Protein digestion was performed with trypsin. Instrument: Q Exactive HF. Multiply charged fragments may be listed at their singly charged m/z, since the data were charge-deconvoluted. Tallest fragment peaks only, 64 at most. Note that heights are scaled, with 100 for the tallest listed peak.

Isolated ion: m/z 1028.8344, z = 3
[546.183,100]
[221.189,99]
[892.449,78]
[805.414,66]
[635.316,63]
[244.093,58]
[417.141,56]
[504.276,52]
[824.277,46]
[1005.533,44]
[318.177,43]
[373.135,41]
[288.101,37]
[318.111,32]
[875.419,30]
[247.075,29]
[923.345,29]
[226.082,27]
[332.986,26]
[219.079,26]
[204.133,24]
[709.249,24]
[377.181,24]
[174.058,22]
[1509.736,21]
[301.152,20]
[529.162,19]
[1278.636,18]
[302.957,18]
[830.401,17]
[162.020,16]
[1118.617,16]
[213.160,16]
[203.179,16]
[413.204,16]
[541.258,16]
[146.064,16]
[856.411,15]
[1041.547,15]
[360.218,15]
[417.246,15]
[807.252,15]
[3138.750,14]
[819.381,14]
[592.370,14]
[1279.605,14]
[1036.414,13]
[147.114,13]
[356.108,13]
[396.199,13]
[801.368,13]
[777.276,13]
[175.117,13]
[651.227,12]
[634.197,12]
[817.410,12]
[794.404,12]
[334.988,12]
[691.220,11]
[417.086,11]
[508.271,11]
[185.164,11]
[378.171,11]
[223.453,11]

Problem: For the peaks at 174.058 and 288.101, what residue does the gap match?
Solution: The distance between the peaks is 114.043, which fits the residue mass of asparagine (N), 114.043.

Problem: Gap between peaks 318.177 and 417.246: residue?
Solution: They sit 99.069 apart, and that matches valine (V) (residue mass 99.068).

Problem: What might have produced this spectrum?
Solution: [Acetyl]-MNEEYDVIVLGTGLTEC[Carbamidomethyl]ILSGIMSVNGK
Match probability: 99%

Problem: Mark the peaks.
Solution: y_1 at 147.114, y_2 at 204.133, y_3 at 318.177, y_4 at 417.246, y_5 at 504.276, y_6 at 635.316, y_8 at 805.414, y_9 at 892.449, y_10 at 1005.533, y_11 at 1118.617, y_12 at 1278.636, b_1 at 174.058, b_2 at 288.101, b_3 at 417.141, b_4 at 546.183, b_5 at 709.249, b_6 at 824.277, b_7 at 923.345, b_8 at 1036.414, y_3-NH3 at 301.152, y_9-NH3 at 875.419, b_4-NH3 at 529.162, b_6-NH3 at 807.252, a_1 at 146.064, int. VI-CO at 185.164, int. VI at 213.160, int. MS at 219.079, int. NE-H2O at 226.082, int. NE at 244.093, int. NEE at 373.135

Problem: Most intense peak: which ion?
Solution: m/z 546.183 is identified as b_4, representing the first 4 residues (MNEE), charge 1+.

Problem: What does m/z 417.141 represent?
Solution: The m/z 417.141 peak is b_3, meaning the first 3 residues (MNE), charge 1+.

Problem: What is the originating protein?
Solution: Rab GDP dissociation inhibitor (Gdi2, G3GR73), residues 1 to 28; it is shared, with other genes numbering 1.